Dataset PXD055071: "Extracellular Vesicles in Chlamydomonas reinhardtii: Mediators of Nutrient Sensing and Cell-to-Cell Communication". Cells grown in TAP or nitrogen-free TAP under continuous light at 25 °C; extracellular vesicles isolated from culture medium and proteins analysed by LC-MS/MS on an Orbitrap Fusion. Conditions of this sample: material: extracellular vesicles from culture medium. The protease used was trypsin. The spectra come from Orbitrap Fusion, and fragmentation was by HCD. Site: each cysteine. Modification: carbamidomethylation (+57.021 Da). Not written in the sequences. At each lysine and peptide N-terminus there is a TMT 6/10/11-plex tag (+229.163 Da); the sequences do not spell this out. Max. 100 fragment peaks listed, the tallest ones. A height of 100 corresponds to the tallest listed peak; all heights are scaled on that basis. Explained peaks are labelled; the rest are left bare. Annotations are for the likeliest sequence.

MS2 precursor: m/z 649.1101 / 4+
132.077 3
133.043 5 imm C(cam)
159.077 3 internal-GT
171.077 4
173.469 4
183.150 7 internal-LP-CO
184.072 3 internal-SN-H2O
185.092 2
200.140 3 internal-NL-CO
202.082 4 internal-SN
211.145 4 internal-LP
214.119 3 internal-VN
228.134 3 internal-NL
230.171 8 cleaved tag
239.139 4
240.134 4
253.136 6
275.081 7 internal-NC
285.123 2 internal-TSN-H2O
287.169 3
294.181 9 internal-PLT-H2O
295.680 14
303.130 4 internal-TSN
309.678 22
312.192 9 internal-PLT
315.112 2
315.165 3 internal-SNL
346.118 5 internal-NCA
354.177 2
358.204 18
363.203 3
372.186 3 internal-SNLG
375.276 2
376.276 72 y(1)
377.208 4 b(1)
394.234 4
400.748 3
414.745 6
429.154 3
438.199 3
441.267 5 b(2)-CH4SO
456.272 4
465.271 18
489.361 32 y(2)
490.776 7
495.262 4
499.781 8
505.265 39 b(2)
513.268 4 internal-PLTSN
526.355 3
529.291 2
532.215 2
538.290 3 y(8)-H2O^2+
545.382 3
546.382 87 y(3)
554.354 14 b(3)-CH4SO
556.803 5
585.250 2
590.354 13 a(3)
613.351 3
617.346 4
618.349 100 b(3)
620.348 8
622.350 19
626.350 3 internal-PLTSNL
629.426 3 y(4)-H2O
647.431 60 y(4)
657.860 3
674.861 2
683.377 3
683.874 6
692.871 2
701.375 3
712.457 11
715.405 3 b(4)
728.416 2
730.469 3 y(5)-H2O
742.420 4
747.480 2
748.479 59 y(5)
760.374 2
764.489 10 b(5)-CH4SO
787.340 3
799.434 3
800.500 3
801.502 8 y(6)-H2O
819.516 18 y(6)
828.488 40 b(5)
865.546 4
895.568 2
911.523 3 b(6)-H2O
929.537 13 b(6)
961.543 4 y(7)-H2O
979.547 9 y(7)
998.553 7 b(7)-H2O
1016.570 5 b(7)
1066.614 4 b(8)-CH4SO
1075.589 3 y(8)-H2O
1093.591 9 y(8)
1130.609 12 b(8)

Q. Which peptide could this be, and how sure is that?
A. {"M(ox)QLPLTSNLGTVNCATTGIK": "high"}

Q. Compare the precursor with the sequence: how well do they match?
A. The error is +3.5 ppm relative to the theoretical m/z of 649.1078.

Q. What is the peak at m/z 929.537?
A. It is b(6) at m/z 929.537: the first 6 residues (MQLPLT), charge 1+.